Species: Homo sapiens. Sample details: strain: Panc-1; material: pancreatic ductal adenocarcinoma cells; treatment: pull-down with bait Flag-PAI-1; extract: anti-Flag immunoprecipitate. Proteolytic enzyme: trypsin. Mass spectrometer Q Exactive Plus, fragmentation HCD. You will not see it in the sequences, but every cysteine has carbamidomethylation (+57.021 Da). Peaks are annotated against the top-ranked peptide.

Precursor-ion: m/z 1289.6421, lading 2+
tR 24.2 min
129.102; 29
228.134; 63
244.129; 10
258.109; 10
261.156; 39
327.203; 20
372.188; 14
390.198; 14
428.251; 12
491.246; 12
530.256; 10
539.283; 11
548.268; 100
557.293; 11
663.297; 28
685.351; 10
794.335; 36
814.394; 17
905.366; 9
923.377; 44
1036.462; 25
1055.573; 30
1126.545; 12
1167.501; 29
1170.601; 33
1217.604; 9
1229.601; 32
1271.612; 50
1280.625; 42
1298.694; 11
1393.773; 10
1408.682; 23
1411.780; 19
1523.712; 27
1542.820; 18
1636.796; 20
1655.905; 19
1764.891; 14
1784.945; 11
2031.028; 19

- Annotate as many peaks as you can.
  y2 +NK (261.156), y3 +E (390.198), y4 +T (491.246), y5 +G (548.268), y6 +D (663.297), y7 +M (794.335), y8 +E (923.377), y9 +I (1036.462), y10 +M (1167.501), y12 +KL (1408.682), y13 +D (1523.712), y14 +I (1636.796), y15 +K (1764.891), y19²⁺ (1126.545), b2 +LN (228.134), b3 +V (327.203), b4 +T (428.251), b5 +E (557.293), b6 +Q (685.351), b7 +E (814.394), b9 +KI (1055.573), b10 +D (1170.601), b11 +K (1298.694), b12 +L (1411.780), b13 +M (1542.820), b14 +I (1655.905), b15 +E (1784.945), b17 +MD (2031.028), y1-H2O (129.102), y2-NH3 (244.129), y3-H2O (372.188), y5-H2O (530.256), y8-H2O (905.366), b5-H2O (539.283), b12-H2O (1393.773), precursor-H2O²⁺ (1280.625), int. EQ (258.109)

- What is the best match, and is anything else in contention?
  LNVTEQEKIDKLMIEMDGTENK
Certainty: 0.99